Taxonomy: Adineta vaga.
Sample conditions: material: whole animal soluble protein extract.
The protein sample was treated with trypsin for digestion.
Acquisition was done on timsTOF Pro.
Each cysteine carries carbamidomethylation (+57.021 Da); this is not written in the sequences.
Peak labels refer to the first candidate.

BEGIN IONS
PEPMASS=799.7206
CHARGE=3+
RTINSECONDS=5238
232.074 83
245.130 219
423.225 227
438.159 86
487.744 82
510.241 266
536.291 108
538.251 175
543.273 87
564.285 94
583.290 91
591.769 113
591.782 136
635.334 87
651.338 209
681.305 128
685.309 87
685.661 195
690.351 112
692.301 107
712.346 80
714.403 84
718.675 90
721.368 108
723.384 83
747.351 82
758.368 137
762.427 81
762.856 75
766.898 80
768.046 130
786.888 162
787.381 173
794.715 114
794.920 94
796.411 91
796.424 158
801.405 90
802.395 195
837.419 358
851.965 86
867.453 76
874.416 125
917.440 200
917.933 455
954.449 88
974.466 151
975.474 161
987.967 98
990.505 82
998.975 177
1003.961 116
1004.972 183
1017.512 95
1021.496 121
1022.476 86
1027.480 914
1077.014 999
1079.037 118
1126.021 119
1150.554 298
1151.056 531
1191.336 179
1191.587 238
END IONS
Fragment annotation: {"245.130": "b2", "423.225": "y3", "487.744": "y7^2", "510.241": "b9^2", "536.291": "a5", "538.251": "y4", "564.285": "b5", "591.769": "b10^2", "651.338": "y5", "712.346": "b12^2", "758.368": "y11^2", "786.888": "y12^2", "837.419": "y6", "917.440": "y14^2", "974.466": "y7", "975.474": "y7 13C", "987.967": "b16^2", "998.975": "y15^2", "1027.480": "y16^2", "1077.014": "y17^2", "1126.021": "b18^2", "1150.554": "y18^2", "1151.056": "y18^2 13C"}
Interpretation: PFVGYNFGHYIQHWLDFEK
How sure: 99%
Monoisotopic mass: 2396.1378 Da; Share of listed intensity explained: 54%; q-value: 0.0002; Stretches of unproven order: N6-F7, I11-Q12, F17-E18